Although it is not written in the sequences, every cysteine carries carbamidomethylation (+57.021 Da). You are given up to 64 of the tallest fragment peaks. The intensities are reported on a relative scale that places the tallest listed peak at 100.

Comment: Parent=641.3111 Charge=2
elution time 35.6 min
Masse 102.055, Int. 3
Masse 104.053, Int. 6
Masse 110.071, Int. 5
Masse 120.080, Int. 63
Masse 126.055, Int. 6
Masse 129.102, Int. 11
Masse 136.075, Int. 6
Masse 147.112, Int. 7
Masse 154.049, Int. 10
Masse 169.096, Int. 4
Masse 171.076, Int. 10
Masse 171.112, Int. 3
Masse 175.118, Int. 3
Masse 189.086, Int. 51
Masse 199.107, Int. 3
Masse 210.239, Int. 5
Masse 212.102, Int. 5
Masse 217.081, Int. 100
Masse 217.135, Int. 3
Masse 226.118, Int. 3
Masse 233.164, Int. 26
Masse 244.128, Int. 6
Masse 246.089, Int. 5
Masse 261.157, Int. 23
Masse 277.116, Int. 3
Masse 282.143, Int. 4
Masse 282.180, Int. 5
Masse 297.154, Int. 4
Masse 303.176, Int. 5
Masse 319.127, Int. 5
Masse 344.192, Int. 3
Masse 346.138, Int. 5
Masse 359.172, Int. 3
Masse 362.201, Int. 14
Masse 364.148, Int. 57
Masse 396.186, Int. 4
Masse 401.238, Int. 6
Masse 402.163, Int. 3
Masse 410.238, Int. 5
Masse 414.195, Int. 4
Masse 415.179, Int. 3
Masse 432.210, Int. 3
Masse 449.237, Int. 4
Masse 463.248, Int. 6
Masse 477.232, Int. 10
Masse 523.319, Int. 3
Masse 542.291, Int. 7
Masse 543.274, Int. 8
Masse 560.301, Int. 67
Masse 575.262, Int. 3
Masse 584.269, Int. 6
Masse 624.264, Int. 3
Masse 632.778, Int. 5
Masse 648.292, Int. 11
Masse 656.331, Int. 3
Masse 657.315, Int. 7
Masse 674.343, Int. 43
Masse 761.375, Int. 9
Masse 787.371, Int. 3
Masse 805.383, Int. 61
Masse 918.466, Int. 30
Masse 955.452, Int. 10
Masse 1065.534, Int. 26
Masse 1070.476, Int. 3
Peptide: SEFLMNPTTNK 99%
Mods: none; Formula: C55H88N14O19S; Calculated mass: 1280.6071 Da; Error: +0.4 ppm; Matched intensity: 78%; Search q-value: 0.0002; Source protein: Oligomycin sensitivity conferral protein (LOC116305289, A0A6P8IVB4); Measured neutral mass: 1280.608 Da; Residues whose order the peaks leave open: S1-E2
Assigned peaks:
Masse 102.055, Int. 3 E immonium
Masse 104.053, Int. 6 M immonium
Masse 110.071, Int. 5 n/a
Masse 120.080, Int. 63 F immonium
Masse 126.055, Int. 6 n/a
Masse 129.102, Int. 11 y(1)-H2O
Masse 136.075, Int. 6 n/a
Masse 147.112, Int. 7 y(1)
Masse 154.049, Int. 10 n/a
Masse 169.096, Int. 4 n/a
Masse 171.076, Int. 10 n/a
Masse 171.112, Int. 3 internal PT-CO
Masse 175.118, Int. 3 n/a
Masse 189.086, Int. 51 a(2)
Masse 199.107, Int. 3 internal PT
Masse 210.239, Int. 5 n/a
Masse 212.102, Int. 5 internal NP
Masse 217.081, Int. 100 b(2)
Masse 217.135, Int. 3 n/a
Masse 226.118, Int. 3 n/a
Masse 233.164, Int. 26 n/a
Masse 244.128, Int. 6 y(2)-NH3
Masse 246.089, Int. 5 internal MN
Masse 261.157, Int. 23 y(2)
Masse 277.116, Int. 3 internal EF
Masse 282.143, Int. 4 n/a
Masse 282.180, Int. 5 n/a
Masse 297.154, Int. 4 n/a
Masse 303.176, Int. 5 n/a
Masse 319.127, Int. 5 n/a
Masse 344.192, Int. 3 y(3)-H2O
Masse 346.138, Int. 5 b(3)-H2O
Masse 359.172, Int. 3 internal LMN
Masse 362.201, Int. 14 y(3)
Masse 364.148, Int. 57 b(3)
Masse 396.186, Int. 4 n/a
Masse 401.238, Int. 6 n/a
Masse 402.163, Int. 3 n/a
Masse 410.238, Int. 5 n/a
Masse 414.195, Int. 4 internal NPTT
Masse 415.179, Int. 3 n/a
Masse 432.210, Int. 3 n/a
Masse 449.237, Int. 4 a(4)
Masse 463.248, Int. 6 y(4)
Masse 477.232, Int. 10 b(4)
Masse 523.319, Int. 3 n/a
Masse 542.291, Int. 7 y(5)-H2O
Masse 543.274, Int. 8 y(5)-NH3
Masse 560.301, Int. 67 y(5)
Masse 575.262, Int. 3 n/a
Masse 584.269, Int. 6 n/a
Masse 624.264, Int. 3 n/a
Masse 632.778, Int. 5 n/a
Masse 648.292, Int. 11 n/a
Masse 656.331, Int. 3 y(6)-H2O
Masse 657.315, Int. 7 y(6)-NH3
Masse 674.343, Int. 43 y(6)
Masse 761.375, Int. 9 n/a
Masse 787.371, Int. 3 y(7)-H2O
Masse 805.383, Int. 61 y(7)
Masse 918.466, Int. 30 y(8)
Masse 955.452, Int. 10 n/a
Masse 1065.534, Int. 26 y(9)
Masse 1070.476, Int. 3 n/a

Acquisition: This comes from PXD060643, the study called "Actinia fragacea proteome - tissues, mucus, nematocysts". The material is from Actinia fragacea. The sample: extract: SDT buffer protein extract, trypsin digest. Proteolytic enzyme: trypsin. Instrument used: Q Exactive HF.